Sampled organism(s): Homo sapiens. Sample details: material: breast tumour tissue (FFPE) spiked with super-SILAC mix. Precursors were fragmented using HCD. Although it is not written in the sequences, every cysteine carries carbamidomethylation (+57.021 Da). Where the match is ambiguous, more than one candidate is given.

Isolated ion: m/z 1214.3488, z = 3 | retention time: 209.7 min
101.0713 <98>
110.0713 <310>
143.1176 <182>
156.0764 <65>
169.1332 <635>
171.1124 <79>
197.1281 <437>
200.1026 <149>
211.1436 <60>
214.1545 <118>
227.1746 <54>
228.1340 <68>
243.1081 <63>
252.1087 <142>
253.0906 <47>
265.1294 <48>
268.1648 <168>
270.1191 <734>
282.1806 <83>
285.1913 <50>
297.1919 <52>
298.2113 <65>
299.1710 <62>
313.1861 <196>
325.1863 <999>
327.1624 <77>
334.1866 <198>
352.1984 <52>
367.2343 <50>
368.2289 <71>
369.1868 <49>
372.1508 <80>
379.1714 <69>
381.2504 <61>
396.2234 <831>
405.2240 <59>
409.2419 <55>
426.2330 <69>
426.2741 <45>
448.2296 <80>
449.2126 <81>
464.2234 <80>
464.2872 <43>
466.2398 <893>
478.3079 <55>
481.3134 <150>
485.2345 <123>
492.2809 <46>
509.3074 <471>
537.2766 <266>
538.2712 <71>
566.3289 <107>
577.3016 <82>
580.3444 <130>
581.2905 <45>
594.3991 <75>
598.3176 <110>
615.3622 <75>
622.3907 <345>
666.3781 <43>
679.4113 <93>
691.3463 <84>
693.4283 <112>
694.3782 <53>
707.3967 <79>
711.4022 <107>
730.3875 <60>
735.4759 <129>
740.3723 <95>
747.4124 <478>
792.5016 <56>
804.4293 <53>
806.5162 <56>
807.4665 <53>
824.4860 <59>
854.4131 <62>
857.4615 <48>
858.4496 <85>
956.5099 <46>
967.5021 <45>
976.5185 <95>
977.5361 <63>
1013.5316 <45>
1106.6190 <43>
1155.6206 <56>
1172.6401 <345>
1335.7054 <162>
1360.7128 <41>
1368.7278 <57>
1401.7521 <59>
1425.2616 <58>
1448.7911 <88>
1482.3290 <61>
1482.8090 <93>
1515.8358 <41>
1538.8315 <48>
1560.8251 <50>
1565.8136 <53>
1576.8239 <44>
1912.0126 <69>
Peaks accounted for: 101.0713 [Imm-Q] | 110.0713 [Imm-H] | 143.1176 [a2] | 171.1124 [b2] | 252.1087 [y2-H2O] | 253.0906 [y2-NH3] | 268.1648 [b3] | 270.1191 [y2] | 282.1806 [internal-PLA] | 298.2113 [internal-ALL] | 299.1710 [internal-VQA] | 313.1861 [internal-QAL] | 325.1863 [internal-PVQ] | 334.1866 [internal-PVH] | 367.2343 [b4] | 369.1868 [y3] | 372.1508 [internal-NQE] | 381.2504 [internal-LAPV] | 396.2234 [internal-PVQA] | 405.2240 [internal-APVH] | 426.2330 [internal-LNPT] | 448.2296 [y4-H2O] | 449.2126 [y4-NH3] | 464.2234 [internal-PTHQ] | 466.2398 [y4] | 485.2345 [internal-LNQE] | 509.3074 [internal-PVQAL] | 537.2766 [y5] | 566.3289 [b6] | 615.3622 [internal-PLAPVH] | 622.3907 [internal-PVQALL] | 679.4113 [b7] | 730.3875 [y7-NH3] | 740.3723 [internal-PTHQIY] | 747.4124 [y7] | 792.5016 [b8] | 857.4615 [y15²⁺] | 858.4496 [y8-NH3] | 956.5099 [y17²⁺] | 976.5185 [y9] | 1013.5316 [y18²⁺] | 1155.6206 [y11-NH3] | 1172.6401 [y11] | 1335.7054 [y12] | 1368.7278 [y24²⁺] | 1425.2616 [y25²⁺] | 1448.7911 [y13] | 1912.0126 [y17]
Rank 1: AVPVQALLLNQELLLNPTHQIYPVTQPLAPVHN, probability 0.99
Calculated mass: 3640.0141 Da; Error: +2.9 ppm; From protein: Beta-casein (CSN2, P05814); Observed mass: 3640.025 Da